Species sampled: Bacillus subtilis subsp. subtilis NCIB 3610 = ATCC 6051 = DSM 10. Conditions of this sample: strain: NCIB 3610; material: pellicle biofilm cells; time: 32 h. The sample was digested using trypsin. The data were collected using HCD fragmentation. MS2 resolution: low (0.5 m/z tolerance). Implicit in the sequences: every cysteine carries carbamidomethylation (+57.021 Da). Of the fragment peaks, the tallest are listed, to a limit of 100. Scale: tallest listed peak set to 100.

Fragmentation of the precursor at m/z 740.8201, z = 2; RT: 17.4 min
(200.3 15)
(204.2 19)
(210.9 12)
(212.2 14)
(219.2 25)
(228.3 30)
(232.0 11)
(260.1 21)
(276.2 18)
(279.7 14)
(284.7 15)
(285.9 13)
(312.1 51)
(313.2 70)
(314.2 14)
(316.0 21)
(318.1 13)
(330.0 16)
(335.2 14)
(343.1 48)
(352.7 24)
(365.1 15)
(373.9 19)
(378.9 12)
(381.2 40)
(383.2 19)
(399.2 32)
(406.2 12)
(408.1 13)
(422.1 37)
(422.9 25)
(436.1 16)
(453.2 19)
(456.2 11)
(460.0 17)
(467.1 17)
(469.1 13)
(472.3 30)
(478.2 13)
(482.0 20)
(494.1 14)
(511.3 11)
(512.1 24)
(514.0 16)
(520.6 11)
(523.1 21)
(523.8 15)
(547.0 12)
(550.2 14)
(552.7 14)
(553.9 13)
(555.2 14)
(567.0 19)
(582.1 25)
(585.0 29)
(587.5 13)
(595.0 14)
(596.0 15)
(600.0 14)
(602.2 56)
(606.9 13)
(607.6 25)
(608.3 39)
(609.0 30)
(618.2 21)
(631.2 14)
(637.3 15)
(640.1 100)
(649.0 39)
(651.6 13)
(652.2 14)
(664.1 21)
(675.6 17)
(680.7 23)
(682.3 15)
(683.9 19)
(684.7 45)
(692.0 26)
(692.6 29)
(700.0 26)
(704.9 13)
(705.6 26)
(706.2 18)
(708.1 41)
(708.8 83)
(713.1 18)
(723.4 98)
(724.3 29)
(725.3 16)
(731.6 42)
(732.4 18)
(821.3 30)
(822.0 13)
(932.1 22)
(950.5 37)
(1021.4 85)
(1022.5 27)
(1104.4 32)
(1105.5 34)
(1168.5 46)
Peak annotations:
- y8, 1021.4
- b3, 313.2
- y2, 312.1
- y9, 1168.5
- precursor-H2O(2+), 731.6
- y10(2+), 649.0
- y7, 950.5
- y6, 821.3
- y8 M+1, 1022.5
- y8(2+), 511.3
Putative IDs:
1) LAQM[+15.9949]AEECGYHR (99%)
Modified residues: oxidation on M4; Calculated monoisotopic mass: 1479.6235 Da; Precursor error: +1.5 ppm; Bonds covered: 6 of 11; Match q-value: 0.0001; Protein: N-acetyl-S-alkylcysteine monooxygenase (cmoO, O34846); Organism: Bacillus subtilis; Neutral mass: 1479.626 Da; Stretches of unproven order: L1-A2, E7-Y10, H11-R12